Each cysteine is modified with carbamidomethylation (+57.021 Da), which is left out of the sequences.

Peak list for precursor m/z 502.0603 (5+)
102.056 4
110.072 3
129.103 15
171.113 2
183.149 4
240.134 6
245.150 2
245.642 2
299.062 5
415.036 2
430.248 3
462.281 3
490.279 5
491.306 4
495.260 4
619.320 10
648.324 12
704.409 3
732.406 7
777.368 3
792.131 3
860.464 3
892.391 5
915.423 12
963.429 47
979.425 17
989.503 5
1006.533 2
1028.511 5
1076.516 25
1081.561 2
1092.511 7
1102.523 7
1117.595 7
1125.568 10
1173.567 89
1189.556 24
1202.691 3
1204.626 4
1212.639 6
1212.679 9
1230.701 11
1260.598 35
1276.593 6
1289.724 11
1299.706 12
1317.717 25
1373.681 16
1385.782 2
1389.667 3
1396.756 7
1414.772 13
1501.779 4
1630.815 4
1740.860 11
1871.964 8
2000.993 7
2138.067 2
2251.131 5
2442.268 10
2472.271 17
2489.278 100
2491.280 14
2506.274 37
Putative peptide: (-17.03)-QKLHELQEKLSPLGEEM(+15.99)RDRA
Match probability: 0.98
Close rivals: -
PTMs: cyclisation to pyroglutamate on the N-terminus and oxidation on M17 | Elemental formula: C106H176N32O36S | Theoretical neutral mass: 2505.2646 Da | Error: +0.2 ppm | Share of listed intensity explained: 36% | Cleavages seen: 11 of 20 | Protein match: Apolipoprotein A-I (APOA1, P02647) | Organism: Homo sapiens | Neutral mass: 2505.265 Da
Fragment ions:
- 979.425: y8
- 1092.511: y9
- 1189.556: y10
- 1276.593: y11
- 1389.667: y12
- 240.134: b2
- 490.279: b4
- 245.642: b4^2
- 619.320: b5
- 732.406: b6
- 860.464: b7
- 989.503: b8
- 495.260: b8^2
- 1117.595: b9
- 1230.701: b10
- 1317.717: b11
- 1414.772: b12
- 915.423: y8-64
- 1028.511: y9-64
- 1125.568: y19-17^2
- 1212.679: b10-18
- 1299.706: b11-18
- 1396.756: b12-18
- 462.281: a4
- 704.409: a6
- 1202.691: a10
- 1289.724: a11
- 2506.274: precursor
- 102.056: E immonium
- 110.072: H immonium

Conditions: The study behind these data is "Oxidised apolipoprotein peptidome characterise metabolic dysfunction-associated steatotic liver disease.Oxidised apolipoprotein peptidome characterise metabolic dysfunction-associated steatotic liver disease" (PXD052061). The sample material stems from Homo sapiens. Keep in mind that nobody digested this sample with a protease before measuring it. Tandem mass spectra were obtained on Q Exactive.